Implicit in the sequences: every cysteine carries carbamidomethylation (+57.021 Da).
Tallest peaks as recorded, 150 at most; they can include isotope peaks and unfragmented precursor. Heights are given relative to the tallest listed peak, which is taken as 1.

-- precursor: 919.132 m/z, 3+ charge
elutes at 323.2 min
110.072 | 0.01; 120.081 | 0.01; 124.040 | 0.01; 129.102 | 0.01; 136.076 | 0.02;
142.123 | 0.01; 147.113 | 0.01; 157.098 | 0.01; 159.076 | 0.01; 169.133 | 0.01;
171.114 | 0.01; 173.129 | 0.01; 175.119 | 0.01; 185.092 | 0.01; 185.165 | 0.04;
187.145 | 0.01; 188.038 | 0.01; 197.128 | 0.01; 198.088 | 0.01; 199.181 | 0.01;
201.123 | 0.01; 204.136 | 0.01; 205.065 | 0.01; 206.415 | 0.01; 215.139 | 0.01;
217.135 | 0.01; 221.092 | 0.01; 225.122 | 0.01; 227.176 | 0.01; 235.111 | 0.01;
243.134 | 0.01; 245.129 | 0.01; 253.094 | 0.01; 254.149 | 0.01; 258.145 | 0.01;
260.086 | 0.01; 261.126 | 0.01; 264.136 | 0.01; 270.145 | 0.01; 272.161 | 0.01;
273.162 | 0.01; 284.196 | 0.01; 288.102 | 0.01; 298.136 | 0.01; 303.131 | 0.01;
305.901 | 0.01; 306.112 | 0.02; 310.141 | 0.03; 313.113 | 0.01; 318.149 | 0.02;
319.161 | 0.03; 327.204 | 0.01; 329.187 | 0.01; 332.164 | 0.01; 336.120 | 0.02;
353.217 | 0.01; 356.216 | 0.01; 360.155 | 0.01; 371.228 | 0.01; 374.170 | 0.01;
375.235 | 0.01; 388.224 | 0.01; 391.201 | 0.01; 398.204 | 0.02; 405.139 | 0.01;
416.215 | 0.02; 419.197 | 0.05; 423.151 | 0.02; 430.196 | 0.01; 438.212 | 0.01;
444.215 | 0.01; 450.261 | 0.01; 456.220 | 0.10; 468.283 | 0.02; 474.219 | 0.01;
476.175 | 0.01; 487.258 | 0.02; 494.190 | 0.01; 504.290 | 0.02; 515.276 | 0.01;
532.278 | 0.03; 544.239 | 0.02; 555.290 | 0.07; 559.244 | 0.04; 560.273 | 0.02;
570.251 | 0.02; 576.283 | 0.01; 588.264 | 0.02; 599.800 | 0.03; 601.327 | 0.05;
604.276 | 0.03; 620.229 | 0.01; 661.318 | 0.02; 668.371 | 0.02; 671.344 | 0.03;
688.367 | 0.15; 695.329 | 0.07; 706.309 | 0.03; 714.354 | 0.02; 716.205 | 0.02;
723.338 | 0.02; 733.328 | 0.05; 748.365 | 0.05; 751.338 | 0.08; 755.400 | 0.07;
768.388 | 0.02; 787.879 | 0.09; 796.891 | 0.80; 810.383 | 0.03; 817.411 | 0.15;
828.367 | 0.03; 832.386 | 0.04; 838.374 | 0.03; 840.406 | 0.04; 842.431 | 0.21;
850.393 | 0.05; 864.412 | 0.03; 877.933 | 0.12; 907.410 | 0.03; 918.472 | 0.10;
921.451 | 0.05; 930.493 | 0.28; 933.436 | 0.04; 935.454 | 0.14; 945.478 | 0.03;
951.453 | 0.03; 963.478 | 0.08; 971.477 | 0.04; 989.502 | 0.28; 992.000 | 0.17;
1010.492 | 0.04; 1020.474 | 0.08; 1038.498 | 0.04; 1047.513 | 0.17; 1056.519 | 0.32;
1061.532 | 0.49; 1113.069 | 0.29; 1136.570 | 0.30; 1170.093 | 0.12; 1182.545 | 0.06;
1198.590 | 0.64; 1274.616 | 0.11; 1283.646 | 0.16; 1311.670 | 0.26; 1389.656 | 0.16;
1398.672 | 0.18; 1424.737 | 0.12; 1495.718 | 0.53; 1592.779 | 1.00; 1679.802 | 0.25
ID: LVYGDSASGILSPPDFFFSSIVHDGK
Conf.: firm
Mods: none
Molecular formula: C128H187N29O39
Calculated mass: 2754.3541 Da
Backbone bonds with an ion: 17 of 25
From protein: Kelch motif domain-containing protein (BN1205_026490, B6KJ31)
Location: 145-170
Peak labels:
110.072  imm(H)
120.081  imm(F)
129.102  y1-H2O+
136.076  imm(Y)
147.113  y1+
157.098  int. SP-CO
159.076  int. SA
171.114  int. GI
173.129  int. LS-CO
185.092  int. SP
185.165  a2+
199.181  int. IL-CO
201.123  int. LS
204.136  y2+
221.092  int. YG
227.176  int. IL
253.094  int. HD
258.145  int. SGI
260.086  int. GDS
284.196  int. GIL
303.131  int. SASG
310.141  int. PPD
319.161  y3+
336.120  int. YGD
360.155  int. PDF
371.228  int. SGIL
423.151  int. YGDS
438.212  y4-H2O+
456.220  y4+
555.290  y5+
560.273  y10-NH3++
604.276  int. PPDFF
668.371  y6+
748.365  y13++
755.400  y7+
787.879  y14-H2O++
796.891  y14++
832.386  b9-H2O+
840.406  y15++
842.431  y8+
850.393  b9+
945.478  b10-H2O+
963.478  b10+
989.502  y9+
1136.570  y10+
1283.646  y11+
1398.672  y12+
1495.718  y13+
1592.779  y14+
1679.802  y15+

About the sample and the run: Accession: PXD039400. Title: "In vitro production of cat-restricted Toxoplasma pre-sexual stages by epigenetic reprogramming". The study's record names Homo sapiens and Toxoplasma gondii RH. Conditions of this sample: strain: RH AP2XII-1 mAID / AP2XI-2 mAID; material: infected human foreskin fibroblast cells; genotype: AP2XII-1 and AP2XI-2 conditional double knockdown (auxin-inducible degron); treatment: indole-3-acetic acid (AP2 depletion); time: 48 h; medium: DMEM with 10% fetal bovine serum. Proteolysis was carried out with trypsin. Source instrument: Q Exactive HF.